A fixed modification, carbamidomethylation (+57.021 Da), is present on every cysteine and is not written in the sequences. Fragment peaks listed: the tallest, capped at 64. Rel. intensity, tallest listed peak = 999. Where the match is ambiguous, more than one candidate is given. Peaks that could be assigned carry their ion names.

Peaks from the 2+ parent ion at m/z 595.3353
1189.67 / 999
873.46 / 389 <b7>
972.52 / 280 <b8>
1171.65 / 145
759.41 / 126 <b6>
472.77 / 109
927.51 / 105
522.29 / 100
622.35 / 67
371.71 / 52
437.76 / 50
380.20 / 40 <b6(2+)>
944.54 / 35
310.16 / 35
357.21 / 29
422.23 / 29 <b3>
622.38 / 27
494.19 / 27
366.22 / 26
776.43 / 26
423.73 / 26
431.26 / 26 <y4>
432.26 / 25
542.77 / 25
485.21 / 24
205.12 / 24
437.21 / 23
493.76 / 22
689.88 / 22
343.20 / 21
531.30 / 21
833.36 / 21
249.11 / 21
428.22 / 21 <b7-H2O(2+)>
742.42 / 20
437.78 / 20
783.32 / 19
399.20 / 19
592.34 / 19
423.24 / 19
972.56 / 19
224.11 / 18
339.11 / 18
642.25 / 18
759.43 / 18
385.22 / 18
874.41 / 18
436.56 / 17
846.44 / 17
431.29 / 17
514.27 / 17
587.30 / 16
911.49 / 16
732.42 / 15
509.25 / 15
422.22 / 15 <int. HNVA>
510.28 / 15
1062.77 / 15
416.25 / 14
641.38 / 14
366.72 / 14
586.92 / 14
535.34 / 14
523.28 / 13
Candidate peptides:
#1 RHQLSHNVAK | 90%
PTMs: none
Molecular formula: C50H84N20O14
Precursor mass error: +7.1 ppm
Matched intensity: 26%
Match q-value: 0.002
Measured neutral mass: 1188.656 Da
Residues whose order the peaks leave open: R1-Q3, L4-H6, A9-K10

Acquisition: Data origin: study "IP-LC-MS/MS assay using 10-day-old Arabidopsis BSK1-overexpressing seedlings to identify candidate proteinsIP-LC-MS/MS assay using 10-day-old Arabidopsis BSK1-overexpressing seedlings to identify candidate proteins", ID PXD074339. This sample is of Arabidopsis thaliana origin. Conditions of this sample: material: seedlings; time: 10 days; extract: anti-GFP immunoprecipitation. Proteins were subjected to digestion with trypsin. How were the spectra acquired? On timsTOF Pro, using CID.